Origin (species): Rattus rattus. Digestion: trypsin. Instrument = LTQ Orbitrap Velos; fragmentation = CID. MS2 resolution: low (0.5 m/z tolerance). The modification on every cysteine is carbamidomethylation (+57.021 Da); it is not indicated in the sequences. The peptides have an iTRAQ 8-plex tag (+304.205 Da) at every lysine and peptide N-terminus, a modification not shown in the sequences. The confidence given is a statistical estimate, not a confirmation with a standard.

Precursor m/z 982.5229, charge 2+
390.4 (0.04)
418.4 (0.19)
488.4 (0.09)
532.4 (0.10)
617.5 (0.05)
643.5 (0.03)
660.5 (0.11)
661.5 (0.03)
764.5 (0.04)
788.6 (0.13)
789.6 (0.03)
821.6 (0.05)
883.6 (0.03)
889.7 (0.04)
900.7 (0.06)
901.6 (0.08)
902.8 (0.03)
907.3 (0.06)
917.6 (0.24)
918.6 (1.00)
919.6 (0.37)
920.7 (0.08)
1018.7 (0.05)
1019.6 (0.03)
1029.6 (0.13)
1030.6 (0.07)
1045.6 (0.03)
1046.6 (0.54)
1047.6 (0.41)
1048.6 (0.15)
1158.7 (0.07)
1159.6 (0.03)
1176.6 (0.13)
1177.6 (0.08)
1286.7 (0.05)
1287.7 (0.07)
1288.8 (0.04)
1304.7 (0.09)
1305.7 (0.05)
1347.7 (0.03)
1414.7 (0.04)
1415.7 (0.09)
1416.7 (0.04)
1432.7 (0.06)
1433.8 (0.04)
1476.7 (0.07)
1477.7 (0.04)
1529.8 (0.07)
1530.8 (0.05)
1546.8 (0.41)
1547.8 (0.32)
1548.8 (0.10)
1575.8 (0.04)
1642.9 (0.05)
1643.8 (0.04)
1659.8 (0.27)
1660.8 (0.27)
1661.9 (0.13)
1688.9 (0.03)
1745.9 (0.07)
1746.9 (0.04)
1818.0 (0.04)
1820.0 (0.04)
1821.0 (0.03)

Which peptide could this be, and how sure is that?
1) INQQEEPGFEVITR (0.99)

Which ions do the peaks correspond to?
918.6  y8
1046.6  b6
1546.8  y13
1047.6  y9
919.6  y8 isotope
1547.8  y13 isotope
917.6  b5
418.4  b1
1048.6  y9 isotope
1176.6  y10
1029.6  b6-NH3 or y9-H2O
788.6  b4
660.5  b3
532.4  b2
1415.7  y12-NH3
488.4  y4
1304.7  y11
901.6  y8-NH3
1177.6  y10 isotope
1529.8  y13-NH3
1287.7  y11-NH3
1476.7  b10
1158.7  y10-H2O
1432.7  y12
1305.7  y11 isotope
617.5  y5
1018.7  a6
821.6  y7
1530.8  y13-NH3 isotope
1286.7  y11-H2O
1288.8  y11-NH3 isotope
1416.7  y12-NH3 isotope
1433.8  y12 isotope
1477.7  b10 isotope
1575.8  b11
889.7  a5
764.5  y6
390.4  a1
1414.7  y12-H2O
789.6  b4 isotope
661.5  b3 isotope
643.5  b3-NH3
902.8  y8-NH3 isotope
1347.7  b9
1688.9  b12

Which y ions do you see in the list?
y4, y5, y6, y7, y8, y9, y10, y11, y12 and y13.

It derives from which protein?
TBC1 domain family, member 15 (Tbc1d15, F7EZ89, Rattus norvegicus), residues 289 to 302.

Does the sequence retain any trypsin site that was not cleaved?
The peptide contains none.

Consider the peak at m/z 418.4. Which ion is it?
Peak m/z 418.4 -> b1: the first residue (I), charge 1+.